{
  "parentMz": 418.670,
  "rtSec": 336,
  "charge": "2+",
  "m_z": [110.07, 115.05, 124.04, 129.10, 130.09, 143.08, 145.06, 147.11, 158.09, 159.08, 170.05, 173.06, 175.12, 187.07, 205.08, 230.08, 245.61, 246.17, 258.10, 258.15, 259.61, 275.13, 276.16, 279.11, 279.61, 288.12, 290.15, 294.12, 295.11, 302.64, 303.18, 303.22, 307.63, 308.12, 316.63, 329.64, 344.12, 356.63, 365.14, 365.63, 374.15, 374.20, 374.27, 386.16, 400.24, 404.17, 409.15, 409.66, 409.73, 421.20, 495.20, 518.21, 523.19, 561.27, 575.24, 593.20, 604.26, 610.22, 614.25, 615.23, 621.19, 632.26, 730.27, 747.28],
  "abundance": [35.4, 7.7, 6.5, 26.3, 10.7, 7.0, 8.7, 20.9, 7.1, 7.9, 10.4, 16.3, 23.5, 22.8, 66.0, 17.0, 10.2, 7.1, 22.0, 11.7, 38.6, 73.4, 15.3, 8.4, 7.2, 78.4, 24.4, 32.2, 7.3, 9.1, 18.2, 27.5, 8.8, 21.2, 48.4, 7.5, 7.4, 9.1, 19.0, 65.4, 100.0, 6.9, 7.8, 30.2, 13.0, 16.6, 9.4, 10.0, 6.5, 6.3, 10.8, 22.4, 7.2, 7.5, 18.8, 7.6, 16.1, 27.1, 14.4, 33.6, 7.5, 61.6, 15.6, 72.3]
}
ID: HHENGGDA [98%]
Theoretical neutral mass: 835.3209 Da
Share of listed intensity explained: 68%
Backbone bonds with an ion: 6 of 7
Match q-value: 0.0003
Source protein: Riboflavin biosynthesis protein RibBA (ribAB, Q72CT4)
Protein positions: 402-409
Residues the ladder does not order: none
Assigned peaks: Imm-H at 110.07; internal GG at 115.05; internal GD-CO at 145.06; internal GD at 173.06; y2-H2O at 187.07; y2 at 205.08; internal GGD at 230.08; b4(2+) at 259.61; b2 at 275.13; b5-H2O(2+) at 279.11; b5-NH3(2+) at 279.61; b5(2+) at 288.12; b6-H2O(2+) at 307.63; b6-NH3(2+) at 308.12; b6(2+) at 316.63; internal NGGD at 344.12; b7-H2O(2+) at 365.14; b7-NH3(2+) at 365.63; b7(2+) at 374.15; b3-H2O at 386.16; b3 at 404.17; prec-H2O(2+) at 409.66; b4 at 518.21; b5 at 575.24; a6 at 604.26; b6-H2O at 614.25; b6-NH3 at 615.23; b6 at 632.26; b7 at 747.28

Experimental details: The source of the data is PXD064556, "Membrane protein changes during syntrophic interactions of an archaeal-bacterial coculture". Species listed for the study: Nitratidesulfovibrio vulgaris str. Hildenborough and Methanococcus maripaludis S2. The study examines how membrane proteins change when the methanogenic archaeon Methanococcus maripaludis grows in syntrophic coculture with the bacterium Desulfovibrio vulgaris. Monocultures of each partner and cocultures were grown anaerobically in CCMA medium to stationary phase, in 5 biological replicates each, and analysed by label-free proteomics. Experimental condition: material: whole cells; medium: CCMA medium, anaerobic, 37 °C; time: stationary phase. Protease used: trypsin. Run on Orbitrap Exploris 480, fragmented with HCD.